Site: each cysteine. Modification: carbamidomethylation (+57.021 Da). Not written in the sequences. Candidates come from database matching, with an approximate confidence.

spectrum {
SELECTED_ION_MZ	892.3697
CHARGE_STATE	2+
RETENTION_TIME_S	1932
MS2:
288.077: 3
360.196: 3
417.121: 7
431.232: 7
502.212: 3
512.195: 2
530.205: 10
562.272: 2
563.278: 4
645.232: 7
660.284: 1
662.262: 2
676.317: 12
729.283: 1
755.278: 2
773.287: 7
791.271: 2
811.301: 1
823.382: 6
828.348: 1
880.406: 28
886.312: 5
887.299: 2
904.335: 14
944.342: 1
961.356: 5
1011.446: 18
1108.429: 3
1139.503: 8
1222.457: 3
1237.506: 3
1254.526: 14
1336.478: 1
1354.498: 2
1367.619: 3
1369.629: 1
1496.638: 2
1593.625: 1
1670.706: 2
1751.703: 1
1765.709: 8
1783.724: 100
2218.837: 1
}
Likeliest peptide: DGDEIDQMGFNMANAR (99%)
Precursor error: -3.0 ppm; Bond coverage: 11 of 15; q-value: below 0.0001; Source protein: STF2-like protein (PDIGIT_LOCUS11208, A0A9W4ULB0); Protein's organism: Periconia digitata; Precursor neutral mass: 1782.725 Da; Stretches of unproven order: D1-D3, N14-R16
What each peak is: 360.196: y3, 431.232: y4, 562.272: y5, 676.317: y6, 823.382: y7, 880.406: y8, 1011.446: y9, 1139.503: y10, 1254.526: y11, 1367.619: y12, 1496.638: y13, 288.077: b3, 417.121: b4, 530.205: b5, 645.232: b6, 773.287: b7, 904.335: b8, 961.356: b9, 1108.429: b10, 1222.457: b11, 1237.506: y11-NH3, 512.195: b5-H2O, 755.278: b7-H2O, 886.312: b8-H2O, 887.299: b8-NH3, 1336.478: b12-NH3, 502.212: a5, 1783.724: p

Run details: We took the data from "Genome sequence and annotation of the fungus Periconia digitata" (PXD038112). This one is from Periconia digitata. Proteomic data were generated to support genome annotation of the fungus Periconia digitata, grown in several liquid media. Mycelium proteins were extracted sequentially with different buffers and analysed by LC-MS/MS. Conditions of this sample: strain: Y3 (CNCM I-4278); material: mycelium. Enzyme used for proteolysis: trypsin. Spectra from timsTOF Pro.